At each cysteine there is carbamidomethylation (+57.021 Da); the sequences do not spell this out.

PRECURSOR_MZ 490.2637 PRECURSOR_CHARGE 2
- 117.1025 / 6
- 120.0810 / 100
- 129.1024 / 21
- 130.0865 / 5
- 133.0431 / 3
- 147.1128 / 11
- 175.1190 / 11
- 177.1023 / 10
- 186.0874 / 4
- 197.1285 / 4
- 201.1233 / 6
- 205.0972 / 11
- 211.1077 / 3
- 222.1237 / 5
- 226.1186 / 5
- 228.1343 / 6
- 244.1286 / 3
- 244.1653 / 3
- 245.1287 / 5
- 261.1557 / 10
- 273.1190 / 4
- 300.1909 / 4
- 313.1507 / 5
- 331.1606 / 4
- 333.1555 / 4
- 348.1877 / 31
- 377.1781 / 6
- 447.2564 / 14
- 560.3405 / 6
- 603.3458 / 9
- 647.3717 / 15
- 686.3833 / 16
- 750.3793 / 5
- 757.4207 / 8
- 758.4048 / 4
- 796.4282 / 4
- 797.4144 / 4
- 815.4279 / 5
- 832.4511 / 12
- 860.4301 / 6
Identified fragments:
* 147.11 = y1+
* 261.16 = y2+
* 348.19 = y3+
* 447.26 = y4+
* 560.34 = y5+
* 647.37 = y6+
* 832.45 = y8+
* 205.10 = b2+
* 333.16 = b3+
* 129.10 = y1-H2O+
* 130.09 = y1-NH3+
* 244.13 = y2-NH3+
* 331.16 = y3-NH3+
* 757.42 = y7-H2O+
* 758.40 = y7-NH3+
* 815.43 = y8-NH3+
* 177.10 = a2+
* 186.09 = internal-GQ
* 201.12 = internal-SL
* 273.12 = internal-GQS
* 300.19 = internal-SLV
* 120.08 = imm(F)
First choice: FGQSLVSNK
Confidence: 99%
Calculated monoisotopic mass: 978.5134 Da
Explained intensity: 73%
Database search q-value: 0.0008
Order not fixed by the main ion series: none

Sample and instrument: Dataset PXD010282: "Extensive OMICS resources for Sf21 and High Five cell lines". Organisms in this study: Spodoptera frugiperda and Trichoplusia ni. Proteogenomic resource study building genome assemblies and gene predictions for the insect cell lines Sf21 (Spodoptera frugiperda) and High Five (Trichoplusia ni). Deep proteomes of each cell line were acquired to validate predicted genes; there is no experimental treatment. Recorded for this sample: strain: Sf21; material: cells; extract: tryptic peptides, high pH reversed-phase prefractionated; method: MaxQuant Andromeda peak list, HCD FTMS. Protease: trypsin. The software merged each recognised isotope cluster into one peak at charge 1.